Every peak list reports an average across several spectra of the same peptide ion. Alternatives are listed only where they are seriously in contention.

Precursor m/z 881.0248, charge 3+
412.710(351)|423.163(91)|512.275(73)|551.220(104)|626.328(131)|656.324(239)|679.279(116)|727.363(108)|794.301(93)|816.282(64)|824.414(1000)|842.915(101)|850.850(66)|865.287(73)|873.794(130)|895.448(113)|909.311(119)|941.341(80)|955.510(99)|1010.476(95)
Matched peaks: 512.275 -> y6 | 656.324 -> y8 | 727.363 -> y9 | 824.414 -> y10 | 412.710 -> y10(2+) | 895.448 -> y11 | 1010.476 -> y12 | 850.850 -> y20(2+) | 423.163 -> b3 | 551.220 -> b5 | 679.279 -> b7 | 794.301 -> b8 | 941.341 -> b9
Peptide matches:
  MYQGAGADM(ox)GGSGGMDEDAPAGSGGPGPK (60%)
  MYQGAGADMGGSGGM(ox)DEDAPAGSGGPGPK (30%)
Positional isomers that this scan does not fully resolve.

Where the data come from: Taxon: Zea mays. Dissociation method: CID.